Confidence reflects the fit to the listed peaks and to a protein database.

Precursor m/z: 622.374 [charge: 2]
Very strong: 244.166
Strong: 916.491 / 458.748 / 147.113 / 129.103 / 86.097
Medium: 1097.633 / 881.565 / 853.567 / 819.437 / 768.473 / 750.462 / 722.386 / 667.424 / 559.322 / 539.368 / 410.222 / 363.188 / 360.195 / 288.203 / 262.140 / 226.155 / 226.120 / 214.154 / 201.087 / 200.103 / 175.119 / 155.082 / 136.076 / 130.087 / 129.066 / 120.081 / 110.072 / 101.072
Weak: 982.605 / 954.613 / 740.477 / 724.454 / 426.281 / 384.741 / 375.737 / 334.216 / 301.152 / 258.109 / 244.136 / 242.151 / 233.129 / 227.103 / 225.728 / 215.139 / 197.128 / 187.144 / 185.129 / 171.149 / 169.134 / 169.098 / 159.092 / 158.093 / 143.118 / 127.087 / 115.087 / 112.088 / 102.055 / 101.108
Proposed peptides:
- [+57.0215]-RLVLQTITDK 35%
Neutral mass: 1242.733 Da
Peaks accounted for: 147.113 -> y1+, 262.140 -> y2+, 363.188 -> y3+, 426.281 -> b3+, 539.368 -> b4+, 667.424 -> b5+, 334.216 -> b5++, 768.473 -> b6+, 384.741 -> b6++, 881.565 -> b7+, 982.605 -> b8+, 1097.633 -> b9+, 129.103 -> y1-H2O+, 130.087 -> y1-NH3+, 750.462 -> b6-H2O+, 375.737 -> b6-H2O++, 740.477 -> a6+, 853.567 -> a7+, 954.613 -> a8+, 86.097 -> L/I immonium, 101.072 -> Q immonium, 101.108 -> K immonium, 112.088 -> R-NH3 immonium

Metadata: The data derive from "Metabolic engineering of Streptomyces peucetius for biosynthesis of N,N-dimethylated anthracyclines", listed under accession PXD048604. Taxon: Streptomyces peucetius subsp. caesius. Digest: trypsin. Instrument: Q Exactive HF; fragmentation: HCD.